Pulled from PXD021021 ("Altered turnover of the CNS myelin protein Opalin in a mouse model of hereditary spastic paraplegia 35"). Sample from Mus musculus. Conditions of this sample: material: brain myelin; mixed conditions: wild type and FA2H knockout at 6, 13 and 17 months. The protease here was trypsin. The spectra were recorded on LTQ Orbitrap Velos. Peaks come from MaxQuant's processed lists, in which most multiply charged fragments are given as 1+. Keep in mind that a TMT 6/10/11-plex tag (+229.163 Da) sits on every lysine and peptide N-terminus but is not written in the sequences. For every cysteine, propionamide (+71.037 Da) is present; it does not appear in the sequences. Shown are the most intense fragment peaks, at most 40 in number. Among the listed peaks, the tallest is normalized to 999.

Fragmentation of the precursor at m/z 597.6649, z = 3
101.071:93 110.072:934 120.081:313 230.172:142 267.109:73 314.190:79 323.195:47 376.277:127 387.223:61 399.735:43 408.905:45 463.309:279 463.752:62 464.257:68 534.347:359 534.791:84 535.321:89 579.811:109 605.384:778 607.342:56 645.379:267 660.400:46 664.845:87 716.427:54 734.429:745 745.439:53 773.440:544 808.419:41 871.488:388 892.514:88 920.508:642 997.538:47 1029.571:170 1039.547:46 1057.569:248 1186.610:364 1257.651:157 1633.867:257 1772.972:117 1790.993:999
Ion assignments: y1 +K at 376.277 | y2 +S at 463.309 | y3 +A at 534.347 | y4 +A at 605.384 | y5 +E at 734.429 | y6 +H at 871.488 | b4 at 645.379 | b5 +Q at 773.440 | b6 +F at 920.508 | b7 +H at 1057.569 | b8 +E at 1186.610 | b9 +A at 1257.651 | b10^2 +A at 664.845 | b7-18 at 1039.547 | a5 at 745.439 | a6 at 892.514 | a7 at 1029.571 | p at 1790.993 | internal HE at 267.109 | Imm-Q at 101.071 | Imm-H at 110.072 | Imm-F at 120.081 | cleaved tag at 230.172
Putative IDs:
1. LSSQQFHEAASK | near certain
Modified residues: only the fixed ones
Molecular formula: C73[13C]8H129N19[15N]2O24
Calculated monoisotopic mass: 1789.9728 Da
Protein match: MICOS complex subunit Mic25 (Chchd6, Q91VN4)
Neutral mass: 1789.973 Da
Residues whose order the peaks leave open: L1-Q4